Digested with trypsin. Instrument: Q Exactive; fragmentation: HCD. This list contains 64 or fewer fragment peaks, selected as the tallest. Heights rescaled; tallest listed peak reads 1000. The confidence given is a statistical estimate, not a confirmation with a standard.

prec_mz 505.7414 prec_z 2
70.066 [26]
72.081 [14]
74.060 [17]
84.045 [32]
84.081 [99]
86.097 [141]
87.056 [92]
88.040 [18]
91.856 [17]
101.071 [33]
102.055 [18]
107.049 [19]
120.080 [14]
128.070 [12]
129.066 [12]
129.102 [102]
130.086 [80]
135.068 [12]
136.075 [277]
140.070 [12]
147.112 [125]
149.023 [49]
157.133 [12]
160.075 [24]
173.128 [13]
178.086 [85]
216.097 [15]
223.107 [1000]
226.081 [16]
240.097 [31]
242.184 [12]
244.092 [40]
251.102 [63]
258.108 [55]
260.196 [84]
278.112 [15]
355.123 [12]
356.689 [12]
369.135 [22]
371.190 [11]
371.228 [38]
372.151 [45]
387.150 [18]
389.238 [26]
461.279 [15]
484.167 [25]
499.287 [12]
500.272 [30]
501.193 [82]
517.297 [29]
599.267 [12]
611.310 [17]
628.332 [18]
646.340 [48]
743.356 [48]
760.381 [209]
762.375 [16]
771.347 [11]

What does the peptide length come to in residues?
Number of residues: 8.

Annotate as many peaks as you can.
147.112 is y1, 260.196 is y2, 389.238 is y3, 517.297 is y4, 646.340 is y5, 760.381 is y6, 251.102 is b2, 129.102 is y1-H2O, 130.086 is y1-NH3, 242.184 is y2-H2O, 371.228 is y3-H2O, 499.287 is y4-H2O, 500.272 is y4-NH3, 628.332 is y5-H2O, 743.356 is y6-NH3, 223.107 is a2, 216.097 is int NE-CO, 226.081 is int NE-H2O, 240.097 is int EQ-H2O, 244.092 is int NE, 258.108 is int EQ, 278.112 is int YN, 371.190 is int QEI, 372.151 is int NEQ, 387.150 is int EQE, 501.193 is int NEQE, 84.045 is imm. E-H2O, 84.081 is imm. K-NH3, 86.097 is imm. L/I, 87.056 is imm. N, 101.071 is imm. Q, 102.055 is imm. E, 136.075 is imm. Y

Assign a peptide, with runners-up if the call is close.
  SYNEQEIK (99%)

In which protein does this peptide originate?
RuvB-like protein 2 (RVB2, Q12464), residues 358 to 365.

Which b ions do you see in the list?
b2.